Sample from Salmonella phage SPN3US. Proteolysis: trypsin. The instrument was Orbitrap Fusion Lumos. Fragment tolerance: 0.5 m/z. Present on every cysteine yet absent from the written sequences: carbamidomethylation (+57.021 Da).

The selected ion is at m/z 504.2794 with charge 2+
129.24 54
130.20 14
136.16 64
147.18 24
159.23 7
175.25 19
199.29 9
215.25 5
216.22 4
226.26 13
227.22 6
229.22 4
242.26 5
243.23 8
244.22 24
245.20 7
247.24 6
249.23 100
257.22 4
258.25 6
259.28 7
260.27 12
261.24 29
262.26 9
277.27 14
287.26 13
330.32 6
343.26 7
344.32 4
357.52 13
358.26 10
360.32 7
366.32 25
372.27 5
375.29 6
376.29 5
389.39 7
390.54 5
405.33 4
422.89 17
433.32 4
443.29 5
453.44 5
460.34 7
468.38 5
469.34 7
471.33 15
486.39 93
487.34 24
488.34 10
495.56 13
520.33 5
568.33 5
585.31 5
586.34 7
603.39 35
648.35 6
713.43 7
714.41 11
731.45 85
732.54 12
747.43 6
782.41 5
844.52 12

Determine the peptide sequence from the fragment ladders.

The precursor m/z of 504.2794 at charge 2+ translates to a neutral mass of 1006.544 Da.

y ladder as read from the C-terminus, with water plus a proton (19.018) as the base:
y1 147.18: +128.16 = K/Q
y2 261.24: +114.06 = N
y3 360.32: +99.08 = V
y4 488.34: +128.02 = K/Q
y5 603.39: +115.05 = D
y6 731.45: +128.06 = K/Q
y7 844.52: +113.07 = L/I
Between the last y ion and the whole peptide (MH+): 163.03 = Y

Beginning at a proton (1.007), read the b ions from the N-terminus:
b2 277.27: +276.26 = possibly E + F, or E + M(+15.99), or L/I + Y (order not shown)
b3 405.33: +128.06 = K/Q
b4 520.33: +115.00 = D
b5 648.35: +128.02 = K/Q
b6 747.43: +99.08 = V
From the end of the b ladder to the whole peptide (MH+, less water): 242.11 = possibly E + L/I, or K/Q + N (order not shown)

This spectrum was matched to YIKDQVNK, which has a computed mass of 1006.545 Da. The steps do not tell L from I or K from Q, so the letters chosen there are not shown by the ladders.

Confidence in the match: 99%
Fragment annotation: y1-H2O at 129.24; y1 at 147.18; y2-H2O at 243.23; y2-NH3 at 244.22; a2 at 249.23; b2-H2O at 259.28; y2 at 261.24; b2 at 277.27; y3-NH3 at 343.26; y3 at 360.32; y6++ at 366.32; b3 at 405.33; y4-NH3 at 471.33; y4 at 488.34; p-H2O++ at 495.56; b4 at 520.33; y5-H2O at 585.31; y5-NH3 at 586.34; y5 at 603.39; b5 at 648.35; y6-H2O at 713.43; y6-NH3 at 714.41; y6 at 731.45; y6 isotope at 732.54; b6 at 747.43; y7 at 844.52